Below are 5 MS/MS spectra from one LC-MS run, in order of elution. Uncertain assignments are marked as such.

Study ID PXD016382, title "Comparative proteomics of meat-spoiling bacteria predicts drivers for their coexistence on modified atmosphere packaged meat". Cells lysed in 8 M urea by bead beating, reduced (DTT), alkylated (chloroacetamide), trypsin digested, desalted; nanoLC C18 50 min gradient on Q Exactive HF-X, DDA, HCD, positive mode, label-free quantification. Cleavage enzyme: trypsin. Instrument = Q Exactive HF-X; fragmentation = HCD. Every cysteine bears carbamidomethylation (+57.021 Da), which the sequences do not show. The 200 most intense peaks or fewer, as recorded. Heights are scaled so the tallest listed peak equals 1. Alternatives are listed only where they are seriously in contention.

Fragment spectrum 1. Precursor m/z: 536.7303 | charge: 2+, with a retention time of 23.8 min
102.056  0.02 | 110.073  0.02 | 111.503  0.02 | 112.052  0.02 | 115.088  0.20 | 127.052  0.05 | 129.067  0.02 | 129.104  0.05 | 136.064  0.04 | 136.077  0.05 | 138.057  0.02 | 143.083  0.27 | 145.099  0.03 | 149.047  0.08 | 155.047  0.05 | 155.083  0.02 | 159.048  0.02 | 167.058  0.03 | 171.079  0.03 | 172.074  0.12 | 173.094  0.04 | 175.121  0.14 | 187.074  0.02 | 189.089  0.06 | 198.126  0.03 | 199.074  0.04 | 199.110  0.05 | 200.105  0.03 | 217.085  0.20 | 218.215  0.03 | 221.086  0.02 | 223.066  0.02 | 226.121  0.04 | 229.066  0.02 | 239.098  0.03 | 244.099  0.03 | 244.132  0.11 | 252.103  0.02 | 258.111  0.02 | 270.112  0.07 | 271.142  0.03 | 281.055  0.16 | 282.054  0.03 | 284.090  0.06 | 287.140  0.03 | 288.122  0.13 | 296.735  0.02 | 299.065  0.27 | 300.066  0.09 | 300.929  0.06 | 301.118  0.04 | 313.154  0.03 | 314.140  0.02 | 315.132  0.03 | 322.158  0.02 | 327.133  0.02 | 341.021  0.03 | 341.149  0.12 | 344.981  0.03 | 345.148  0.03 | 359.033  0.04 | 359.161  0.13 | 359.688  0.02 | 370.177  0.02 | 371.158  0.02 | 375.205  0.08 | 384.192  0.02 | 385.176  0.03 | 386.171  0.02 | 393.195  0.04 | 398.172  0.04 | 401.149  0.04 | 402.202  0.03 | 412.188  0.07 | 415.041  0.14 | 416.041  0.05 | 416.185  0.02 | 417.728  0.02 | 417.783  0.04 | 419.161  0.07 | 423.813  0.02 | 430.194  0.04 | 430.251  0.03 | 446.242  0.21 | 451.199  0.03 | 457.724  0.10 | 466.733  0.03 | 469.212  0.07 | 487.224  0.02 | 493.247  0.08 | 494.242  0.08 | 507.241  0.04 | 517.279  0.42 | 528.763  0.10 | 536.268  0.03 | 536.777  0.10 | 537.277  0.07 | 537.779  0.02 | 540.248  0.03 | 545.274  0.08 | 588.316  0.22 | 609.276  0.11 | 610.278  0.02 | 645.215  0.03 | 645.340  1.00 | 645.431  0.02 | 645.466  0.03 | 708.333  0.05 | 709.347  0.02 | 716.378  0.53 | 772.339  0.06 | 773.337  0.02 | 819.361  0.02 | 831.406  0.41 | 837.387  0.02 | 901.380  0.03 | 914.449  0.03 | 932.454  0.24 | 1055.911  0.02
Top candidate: GNEYDTAM(+15.99)R (highly likely)
Share of listed intensity explained: 11%
Protein match: Lipoprotein (RAK27_10515, A0AAW9K2Y8)
Marked peaks: 175.12 y1, 172.07 b2, 609.28 y5, 545.27 y5-64, 494.24 y4, 284.09 b3-17, 772.34 y6, 136.08 Imm-Y, 155.05 b2-17, 301.12 b3, 393.20 y3, 901.38 y7, 451.20 y7^2, 610.28 y5 isotope, 102.06 Imm-E, 837.39 y7-64, 322.16 y2, 773.34 y6 isotope

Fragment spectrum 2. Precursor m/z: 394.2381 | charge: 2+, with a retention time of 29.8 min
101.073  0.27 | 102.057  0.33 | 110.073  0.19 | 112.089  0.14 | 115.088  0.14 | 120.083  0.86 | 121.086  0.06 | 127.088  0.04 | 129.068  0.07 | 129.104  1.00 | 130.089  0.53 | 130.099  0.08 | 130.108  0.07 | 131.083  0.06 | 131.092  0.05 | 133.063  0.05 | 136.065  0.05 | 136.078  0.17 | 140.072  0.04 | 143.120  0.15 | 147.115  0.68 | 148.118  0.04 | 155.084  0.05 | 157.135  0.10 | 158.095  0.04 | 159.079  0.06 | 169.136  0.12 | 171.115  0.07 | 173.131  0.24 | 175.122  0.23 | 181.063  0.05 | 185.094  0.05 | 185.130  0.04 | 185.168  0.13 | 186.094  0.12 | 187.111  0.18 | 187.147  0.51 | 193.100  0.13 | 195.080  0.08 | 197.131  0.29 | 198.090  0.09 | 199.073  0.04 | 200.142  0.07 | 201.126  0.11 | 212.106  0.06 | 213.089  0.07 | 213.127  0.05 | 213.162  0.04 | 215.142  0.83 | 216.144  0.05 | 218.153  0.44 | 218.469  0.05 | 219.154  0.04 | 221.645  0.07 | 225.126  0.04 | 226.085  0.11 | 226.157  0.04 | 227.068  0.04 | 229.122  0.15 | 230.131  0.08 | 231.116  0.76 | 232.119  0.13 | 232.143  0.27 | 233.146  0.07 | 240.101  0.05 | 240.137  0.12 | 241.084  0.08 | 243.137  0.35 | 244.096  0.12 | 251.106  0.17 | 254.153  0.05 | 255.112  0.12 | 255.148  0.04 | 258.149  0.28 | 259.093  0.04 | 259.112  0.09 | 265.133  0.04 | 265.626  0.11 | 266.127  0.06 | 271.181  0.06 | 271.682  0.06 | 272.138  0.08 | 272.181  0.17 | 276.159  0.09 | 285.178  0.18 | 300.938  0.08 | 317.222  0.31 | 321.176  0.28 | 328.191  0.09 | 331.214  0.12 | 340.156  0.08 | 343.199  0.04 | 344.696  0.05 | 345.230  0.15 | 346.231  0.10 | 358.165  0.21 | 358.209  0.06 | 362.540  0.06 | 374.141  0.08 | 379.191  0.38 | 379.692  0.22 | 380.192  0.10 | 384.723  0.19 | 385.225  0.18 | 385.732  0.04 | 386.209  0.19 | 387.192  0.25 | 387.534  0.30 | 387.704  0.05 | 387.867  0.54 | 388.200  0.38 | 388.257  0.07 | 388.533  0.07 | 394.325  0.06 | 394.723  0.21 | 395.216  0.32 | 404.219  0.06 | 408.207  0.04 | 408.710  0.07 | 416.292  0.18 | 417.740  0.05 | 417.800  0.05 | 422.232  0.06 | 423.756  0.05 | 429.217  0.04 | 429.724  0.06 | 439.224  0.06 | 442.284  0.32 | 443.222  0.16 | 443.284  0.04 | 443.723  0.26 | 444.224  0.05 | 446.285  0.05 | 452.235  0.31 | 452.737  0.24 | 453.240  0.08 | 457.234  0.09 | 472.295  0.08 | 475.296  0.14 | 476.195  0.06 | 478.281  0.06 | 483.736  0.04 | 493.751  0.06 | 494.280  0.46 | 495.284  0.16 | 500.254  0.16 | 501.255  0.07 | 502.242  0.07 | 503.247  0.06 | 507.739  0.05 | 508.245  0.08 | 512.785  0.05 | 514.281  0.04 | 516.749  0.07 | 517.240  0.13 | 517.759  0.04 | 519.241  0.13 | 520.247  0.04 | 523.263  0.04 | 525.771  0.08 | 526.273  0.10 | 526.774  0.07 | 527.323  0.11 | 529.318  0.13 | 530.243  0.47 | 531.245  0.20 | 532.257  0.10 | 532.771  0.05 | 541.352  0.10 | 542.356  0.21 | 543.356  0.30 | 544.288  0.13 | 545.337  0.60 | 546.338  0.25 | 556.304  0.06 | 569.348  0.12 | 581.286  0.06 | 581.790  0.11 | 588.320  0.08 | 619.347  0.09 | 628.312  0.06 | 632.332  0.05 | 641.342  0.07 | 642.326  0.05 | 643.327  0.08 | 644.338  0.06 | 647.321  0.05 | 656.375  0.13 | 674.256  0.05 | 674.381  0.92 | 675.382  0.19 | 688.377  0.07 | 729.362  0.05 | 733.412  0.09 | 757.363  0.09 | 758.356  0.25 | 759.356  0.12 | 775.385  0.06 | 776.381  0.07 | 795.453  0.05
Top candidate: IEEVVAK (almost certain)
Share of listed intensity explained: 26%
Protein match: ATP synthase subunit beta (atpD, A0AAW9JY46)
Marked peaks: 129.10 y1-18, 674.38 y6, 215.14 a2, 147.12 y1, 545.34 y5, 130.09 y1-17, 218.15 y2, 243.14 b2, 102.06 Imm-E, 317.22 y3, 546.34 y5 isotope, 358.17 internal EEV, 675.38 y6 isotope, 416.29 y4, 656.38 y6-18, 527.32 y5-18, 201.13 y2-17, 457.23 internal EEVV, 328.19 internal EVV, 340.16 internal EEV-18, 130.11 y1-18 isotope, 200.14 y2-18, 216.14 a2 isotope, 219.15 y2 isotope, 225.13 b2-18, 148.12 y1 isotope

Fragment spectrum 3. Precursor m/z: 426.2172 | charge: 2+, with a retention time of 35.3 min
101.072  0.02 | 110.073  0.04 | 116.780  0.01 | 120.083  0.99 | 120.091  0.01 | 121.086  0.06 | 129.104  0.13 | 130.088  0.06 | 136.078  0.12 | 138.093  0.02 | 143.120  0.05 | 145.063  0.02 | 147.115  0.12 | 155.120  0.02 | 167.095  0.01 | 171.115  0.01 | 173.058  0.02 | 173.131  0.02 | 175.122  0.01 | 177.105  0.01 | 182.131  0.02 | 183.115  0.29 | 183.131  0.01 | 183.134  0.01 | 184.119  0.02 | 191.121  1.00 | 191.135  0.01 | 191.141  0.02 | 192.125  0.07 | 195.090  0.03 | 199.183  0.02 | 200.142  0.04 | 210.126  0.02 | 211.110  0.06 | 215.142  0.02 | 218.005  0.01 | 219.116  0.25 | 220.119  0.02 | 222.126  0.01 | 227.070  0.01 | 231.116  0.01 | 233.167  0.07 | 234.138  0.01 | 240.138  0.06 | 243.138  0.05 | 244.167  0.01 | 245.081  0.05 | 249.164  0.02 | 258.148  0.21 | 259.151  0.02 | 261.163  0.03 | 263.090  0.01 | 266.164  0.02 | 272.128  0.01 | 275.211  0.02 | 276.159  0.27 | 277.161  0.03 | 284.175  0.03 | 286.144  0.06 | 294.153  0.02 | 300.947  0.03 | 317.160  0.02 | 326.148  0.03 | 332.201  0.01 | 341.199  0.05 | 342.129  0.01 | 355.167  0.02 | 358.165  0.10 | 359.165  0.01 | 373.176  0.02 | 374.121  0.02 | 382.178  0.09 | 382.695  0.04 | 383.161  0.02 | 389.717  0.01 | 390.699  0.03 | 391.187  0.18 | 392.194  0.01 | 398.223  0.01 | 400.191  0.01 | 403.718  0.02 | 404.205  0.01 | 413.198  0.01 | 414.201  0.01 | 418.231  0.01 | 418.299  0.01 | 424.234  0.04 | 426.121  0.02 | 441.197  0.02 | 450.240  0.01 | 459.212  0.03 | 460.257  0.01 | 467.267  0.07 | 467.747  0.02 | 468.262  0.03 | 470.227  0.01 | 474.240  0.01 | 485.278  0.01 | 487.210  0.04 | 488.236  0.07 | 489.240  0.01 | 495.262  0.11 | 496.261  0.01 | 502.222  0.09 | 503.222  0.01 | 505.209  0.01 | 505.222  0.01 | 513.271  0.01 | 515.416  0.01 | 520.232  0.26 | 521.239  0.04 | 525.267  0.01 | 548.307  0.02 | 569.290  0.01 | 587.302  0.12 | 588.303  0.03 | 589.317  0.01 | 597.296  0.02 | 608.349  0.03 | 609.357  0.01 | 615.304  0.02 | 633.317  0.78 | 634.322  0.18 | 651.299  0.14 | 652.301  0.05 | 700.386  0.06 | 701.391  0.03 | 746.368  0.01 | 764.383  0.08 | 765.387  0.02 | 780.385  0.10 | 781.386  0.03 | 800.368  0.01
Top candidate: AFLEDEK (almost certain)
Share of listed intensity explained: 66%
Protein match: Large ribosomal subunit protein bL9 (rplI, A0AAW9K4U2)
Marked peaks: 191.12 a2, 120.08 Imm-F, 633.32 y5, 276.16 y2, 520.23 y4, 219.12 b2, 258.15 y2-18, 391.19 y3, 634.32 y5 isotope, 129.10 y1-18, 147.12 y1, 780.39 y6, 358.17 internal LED, 502.22 y4-18, 233.17 internal FL-28, 192.13 a2 isotope, 130.09 y1-17, 121.09 Imm-F isotope, 243.14 internal LE, 245.08 internal ED, 487.21 internal LEDE, 521.24 y4 isotope, 781.39 y6 isotope, 277.16 y2 isotope, 261.16 internal FL, 390.70 y6^2, 220.12 b2 isotope, 259.15 y2-18 isotope, 215.14 internal LE-28, 317.16 y5^2, 373.18 y3-18, 615.30 y5-18, 503.22 y4-18 isotope, 332.20 b3, 392.19 y3 isotope, 227.07 internal ED-18
Looks chimeric with: QVDGIIYM(+15.99)GHK/3 at m/z 426.22, with 284.18 y2, 341.20 y3, 400.19 b4, 488.24 y4, 513.27 b5, 651.30 y5, 764.38 y6

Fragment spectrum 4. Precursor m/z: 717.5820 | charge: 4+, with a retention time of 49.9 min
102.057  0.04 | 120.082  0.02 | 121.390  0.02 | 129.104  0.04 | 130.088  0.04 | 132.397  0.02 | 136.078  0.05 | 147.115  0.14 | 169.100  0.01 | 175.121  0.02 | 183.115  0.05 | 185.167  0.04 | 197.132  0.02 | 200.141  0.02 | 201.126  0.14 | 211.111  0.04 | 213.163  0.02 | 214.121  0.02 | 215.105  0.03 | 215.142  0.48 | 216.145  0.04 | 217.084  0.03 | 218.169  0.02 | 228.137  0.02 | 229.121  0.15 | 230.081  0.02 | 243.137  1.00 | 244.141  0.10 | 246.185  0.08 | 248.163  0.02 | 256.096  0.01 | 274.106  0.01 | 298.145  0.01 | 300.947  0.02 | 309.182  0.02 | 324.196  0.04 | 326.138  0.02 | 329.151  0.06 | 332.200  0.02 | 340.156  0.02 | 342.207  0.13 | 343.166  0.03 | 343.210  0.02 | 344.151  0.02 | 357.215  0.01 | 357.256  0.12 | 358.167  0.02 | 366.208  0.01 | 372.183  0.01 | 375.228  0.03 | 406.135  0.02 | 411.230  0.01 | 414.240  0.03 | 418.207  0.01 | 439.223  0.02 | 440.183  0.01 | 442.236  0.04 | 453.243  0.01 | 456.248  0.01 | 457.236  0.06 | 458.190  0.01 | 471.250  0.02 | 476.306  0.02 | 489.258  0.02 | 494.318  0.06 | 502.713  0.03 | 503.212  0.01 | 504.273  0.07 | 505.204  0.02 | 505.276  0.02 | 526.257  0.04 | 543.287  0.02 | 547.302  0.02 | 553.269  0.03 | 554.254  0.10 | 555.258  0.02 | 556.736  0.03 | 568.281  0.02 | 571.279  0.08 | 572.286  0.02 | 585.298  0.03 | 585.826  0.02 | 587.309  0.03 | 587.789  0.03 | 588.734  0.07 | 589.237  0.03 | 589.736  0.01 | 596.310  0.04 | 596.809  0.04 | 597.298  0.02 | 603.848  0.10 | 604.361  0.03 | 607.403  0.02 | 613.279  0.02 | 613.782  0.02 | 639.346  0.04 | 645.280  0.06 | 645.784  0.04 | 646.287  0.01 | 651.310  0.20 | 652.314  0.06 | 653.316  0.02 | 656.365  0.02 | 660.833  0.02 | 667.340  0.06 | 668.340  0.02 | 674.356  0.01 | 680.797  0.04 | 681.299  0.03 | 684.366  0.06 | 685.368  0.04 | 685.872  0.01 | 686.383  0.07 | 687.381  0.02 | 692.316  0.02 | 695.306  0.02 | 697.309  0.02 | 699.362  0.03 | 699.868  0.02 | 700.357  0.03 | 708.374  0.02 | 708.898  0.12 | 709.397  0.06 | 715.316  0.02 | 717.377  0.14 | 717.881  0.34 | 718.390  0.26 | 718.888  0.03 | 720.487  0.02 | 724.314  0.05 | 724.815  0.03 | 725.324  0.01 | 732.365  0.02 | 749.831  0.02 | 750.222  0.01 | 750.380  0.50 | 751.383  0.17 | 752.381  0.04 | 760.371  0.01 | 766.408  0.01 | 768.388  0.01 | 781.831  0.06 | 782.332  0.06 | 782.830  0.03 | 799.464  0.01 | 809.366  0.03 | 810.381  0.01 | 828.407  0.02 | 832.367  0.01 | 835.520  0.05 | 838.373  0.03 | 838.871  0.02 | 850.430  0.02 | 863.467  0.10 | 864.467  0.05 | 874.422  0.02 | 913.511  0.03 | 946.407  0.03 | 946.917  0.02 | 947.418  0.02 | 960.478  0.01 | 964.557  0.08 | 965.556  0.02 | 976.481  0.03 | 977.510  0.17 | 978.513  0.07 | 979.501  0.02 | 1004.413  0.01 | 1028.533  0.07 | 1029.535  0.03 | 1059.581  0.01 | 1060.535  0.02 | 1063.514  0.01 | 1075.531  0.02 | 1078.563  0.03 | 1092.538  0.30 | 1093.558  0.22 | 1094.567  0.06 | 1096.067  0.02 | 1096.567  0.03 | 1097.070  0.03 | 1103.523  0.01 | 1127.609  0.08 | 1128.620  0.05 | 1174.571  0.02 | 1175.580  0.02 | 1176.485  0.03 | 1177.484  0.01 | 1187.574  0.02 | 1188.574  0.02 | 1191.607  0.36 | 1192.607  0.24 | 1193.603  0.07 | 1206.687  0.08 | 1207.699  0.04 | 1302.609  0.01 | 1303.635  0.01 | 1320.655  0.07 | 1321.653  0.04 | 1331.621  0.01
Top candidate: VNENKDYLSELDSAIGDGDHGM(+15.99)NMAR (about even); or VNENKDYLSELDSAIGDGDHGMNM(+15.99)AR (about even)
Protein match: phosphoenolpyruvate--glycerone phosphotransferase (dhaL, A0AAW9K7H3)
Marked peaks (top candidate): 588.73 y11^2, 645.28 y12^2, 782.33 y15^2 isotope, 781.83 y15^2, 724.31 y14^2, 136.08 Imm-Y, 102.06 Imm-E, 680.80 y13^2, 645.78 y12^2 isotope, 681.30 y13^2 isotope, 946.41 y18^2, 343.17 b3, 724.82 y14^2 isotope, 589.24 y11^2 isotope, 782.83 y15^2 2nd isotope, 838.37 y16^2, 976.48 b8, 502.71 y9^2, 556.74 y11-64^2, 585.30 b5, 214.12 b2, 692.32 y14-64^2, 946.92 y18^2 isotope, 613.28 y12-64^2, 695.31 y6, 326.14 b3-17, 838.87 y16^2 isotope, 749.83 y15-64^2, 175.12 y1, 568.28 b5-17, 947.42 y18^2 2nd isotope, 715.32 y14-18^2, 613.78 y12-64^2 isotope, 646.29 y12^2 2nd isotope, 440.18 b4-17, 503.21 y9^2 isotope, 1004.41 y9, 589.74 y11^2 2nd isotope, 1063.51 b9, 832.37 y7
Looks chimeric with: IEVDNIVM(+15.99)EEVK/2 at m/z 717.37, with 147.12 y1, 243.14 b2, 246.19 y2, 342.21 b3, 375.23 y3, 457.24 b4, 504.27 y4, 571.28 b5, 651.31 y5, 684.37 b6, 750.38 y6, 863.47 y7, 977.51 y8, 1092.54 y9, 1191.61 y10, 1320.66 y11

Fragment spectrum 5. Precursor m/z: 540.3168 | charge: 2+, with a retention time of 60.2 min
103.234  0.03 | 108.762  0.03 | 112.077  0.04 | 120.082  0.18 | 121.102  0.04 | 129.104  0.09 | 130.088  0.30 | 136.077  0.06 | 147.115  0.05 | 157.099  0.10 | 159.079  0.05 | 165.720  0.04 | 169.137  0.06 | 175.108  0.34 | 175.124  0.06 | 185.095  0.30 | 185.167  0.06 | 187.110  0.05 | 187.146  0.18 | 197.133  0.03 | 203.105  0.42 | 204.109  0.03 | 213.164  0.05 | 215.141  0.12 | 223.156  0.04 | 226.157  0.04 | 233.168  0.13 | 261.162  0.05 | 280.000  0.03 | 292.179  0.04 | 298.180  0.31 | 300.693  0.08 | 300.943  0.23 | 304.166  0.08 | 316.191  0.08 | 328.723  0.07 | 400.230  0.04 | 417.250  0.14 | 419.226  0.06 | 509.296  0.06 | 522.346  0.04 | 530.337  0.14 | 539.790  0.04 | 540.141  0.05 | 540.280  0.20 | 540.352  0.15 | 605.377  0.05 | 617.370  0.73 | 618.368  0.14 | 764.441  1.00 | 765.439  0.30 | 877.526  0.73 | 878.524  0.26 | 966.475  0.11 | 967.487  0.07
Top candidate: TTLFSLLER (almost certain)
Share of listed intensity explained: 70%
Protein match: ABC transporter ATP-binding protein (RAK27_01455, A0AAW9JUJ3)
Marked peaks: 764.44 y6, 877.53 y7, 617.37 y5, 203.11 b2, 175.11 a2, 298.18 b3-18, 185.10 b2-18, 765.44 y6 isotope, 878.52 y7 isotope, 187.15 internal TL-28, 120.08 Imm-F, 618.37 y5 isotope, 417.25 y3, 530.34 y4, 233.17 internal LF-28, 215.14 internal TL, 316.19 b3, 304.17 y2, 261.16 internal LF, 204.11 b2 isotope, 197.13 internal TL-18